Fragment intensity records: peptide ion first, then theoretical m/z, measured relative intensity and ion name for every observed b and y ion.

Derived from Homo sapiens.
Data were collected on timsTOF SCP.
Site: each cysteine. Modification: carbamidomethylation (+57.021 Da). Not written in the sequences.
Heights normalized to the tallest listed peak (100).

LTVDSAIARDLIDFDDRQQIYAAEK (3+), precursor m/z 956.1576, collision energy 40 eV
418.230 55 y4
429.234 65 b4
553.801 69 y9^2
581.293 35 y5
611.315 100 y10^2
742.362 42 y12^2
799.876 61 y13^2
1155.637 33 b11
1383.748 21 b13

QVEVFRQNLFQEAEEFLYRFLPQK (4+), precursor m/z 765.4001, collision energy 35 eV
372.224 74 y3
795.407 66 b13^2
899.462 74 y14^2
951.541 70 y7
972.996 100 y15^2
1054.526 71 b17^2
1114.600 59 b9
1261.669 78 b10

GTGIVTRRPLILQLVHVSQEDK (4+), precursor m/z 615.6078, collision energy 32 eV
421.704 53 y7^2
582.864 77 b11^2
606.273 70 y5
639.406 59 b12^2
703.436 100 b13^2
705.341 69 y6
809.512 60 b15^2
842.400 7 y7

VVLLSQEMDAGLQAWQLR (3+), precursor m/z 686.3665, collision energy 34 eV
312.228 39 b3
401.222 76 y6^2
416.262 40 y3
457.764 44 y7^2
512.344 83 b5
602.341 98 y4
640.403 37 b6
673.378 69 y5
769.445 46 b7
773.378 100 y13^2
801.437 57 y6
900.486 7 b8
971.542 54 y8
1015.513 30 b9
1086.550 58 b10
1143.571 17 b11
1288.647 73 y11

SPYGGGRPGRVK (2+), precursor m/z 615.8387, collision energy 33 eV
348.155 62 b3
405.177 78 b4
462.198 79 b5
556.357 91 y5
675.321 65 b7
712.458 100 y6
826.501 58 y8

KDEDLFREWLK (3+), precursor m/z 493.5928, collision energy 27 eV
244.129 41 b2
446.276 37 y3
488.199 60 b4
496.290 51 y7^2
517.251 56 b8^2
553.803 68 y8^2
575.319 44 y4
601.283 48 b5
610.291 52 b9^2
618.325 51 y9^2
666.833 42 b10^2
675.838 100 y10^2
731.420 41 y5
878.488 29 y6
904.452 18 b7
1033.495 16 b8
1106.599 28 y8

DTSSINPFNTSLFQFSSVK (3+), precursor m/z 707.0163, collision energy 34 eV
304.114 71 b3
504.230 45 b5
567.314 40 y5
695.372 34 y6
808.409 100 y14^2
842.441 65 y7
1042.557 87 y9
1143.604 49 y10
1257.647 43 y11

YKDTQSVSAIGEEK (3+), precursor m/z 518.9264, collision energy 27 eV
276.155 79 y2
288.155 31 y5^2
292.166 12 b2
318.653 35 b5^2
362.169 23 b6^2
405.198 16 y3
407.193 34 b3
411.703 9 b7^2
416.724 36 y8^2
462.219 47 y4
508.240 26 b4
575.304 51 y5
636.299 10 b5
646.341 36 y6
696.354 18 y13^2
723.331 35 b6
733.373 100 y7
822.399 19 b7
832.441 27 y8
919.473 24 y9
980.468 20 b9

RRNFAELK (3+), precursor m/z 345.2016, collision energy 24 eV
260.197 19 y2
287.664 37 b4^2
313.210 40 b2
323.183 44 b5^2
387.704 100 b6^2
389.239 21 y3
444.246 35 b7^2
460.277 24 y4
574.321 27 b4
607.345 10 y5
645.358 19 b5
721.388 15 y6
774.401 15 b6

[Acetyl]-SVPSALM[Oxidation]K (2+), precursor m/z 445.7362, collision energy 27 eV
294.148 56 y2
407.232 35 y3
478.269 25 y4
565.301 47 y5
597.324 45 b6
662.354 100 y6
761.423 31 y7